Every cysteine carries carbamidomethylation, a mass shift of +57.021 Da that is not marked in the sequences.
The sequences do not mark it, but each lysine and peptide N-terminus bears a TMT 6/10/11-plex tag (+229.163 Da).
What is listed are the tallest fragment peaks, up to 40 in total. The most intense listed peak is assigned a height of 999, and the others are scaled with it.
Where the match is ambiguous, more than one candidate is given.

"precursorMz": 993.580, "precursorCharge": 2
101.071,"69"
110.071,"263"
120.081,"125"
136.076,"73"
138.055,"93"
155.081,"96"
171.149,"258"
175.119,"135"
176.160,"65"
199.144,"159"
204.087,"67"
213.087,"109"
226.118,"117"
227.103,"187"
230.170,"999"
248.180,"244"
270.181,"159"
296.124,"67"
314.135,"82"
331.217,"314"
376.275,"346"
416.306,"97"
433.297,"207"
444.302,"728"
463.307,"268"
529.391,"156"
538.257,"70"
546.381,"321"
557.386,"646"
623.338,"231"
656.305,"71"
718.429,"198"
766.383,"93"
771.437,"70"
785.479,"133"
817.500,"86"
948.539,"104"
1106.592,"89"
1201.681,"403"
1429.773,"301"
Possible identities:
* TLLPMPGVMVGDIGK (prob. 99%)
Modifications: only the fixed ones
Molecular formula: C84[13C]8H158N18[15N]2O23S2
Cleavages seen: 10 of 14
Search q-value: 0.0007
Neutral mass: 1985.145 Da
Order taken from the database: P4-M5, P6-V8, G11-D12
Identified fragments:
101.071,"69" (?)
110.071,"263" (?)
120.081,"125" (?)
136.076,"73" (?)
138.055,"93" (?)
155.081,"96" (internal-PG)
171.149,"258" (?)
175.119,"135" (?)
176.160,"65" (?)
199.144,"159" (?)
204.087,"67" (?)
213.087,"109" (?)
226.118,"117" (?)
227.103,"187" (?)
230.170,"999" (whole tag)
248.180,"244" (?)
270.181,"159" (?)
296.124,"67" (?)
314.135,"82" (?)
331.217,"314" (b(1))
376.275,"346" (y(1))
416.306,"97" (a(2))
433.297,"207" (y(2))
444.302,"728" (b(2))
463.307,"268" (?)
529.391,"156" (a(3))
538.257,"70" (?)
546.381,"321" (y(3))
557.386,"646" (b(3))
623.338,"231" (?)
656.305,"71" (?)
718.429,"198" (y(5))
766.383,"93" (?)
771.437,"70" (?)
785.479,"133" (b(5))
817.500,"86" (y(6))
948.539,"104" (y(7))
1106.592,"89" (?)
1201.681,"403" (y(10))
1429.773,"301" (y(12))

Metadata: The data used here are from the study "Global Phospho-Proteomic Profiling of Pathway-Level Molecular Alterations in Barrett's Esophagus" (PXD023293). The sample comes from Homo sapiens. Sample details: material: esophageal biopsy; multiplexed: Barrett's esophagus, paired adjacent normal and non-Barrett's control biopsies. Digestion of the proteins employed trypsin. Acquisition instrument: Q Exactive HF-X. Where isotope peaks gave a fragment's charge, it was converted to its singly charged m/z.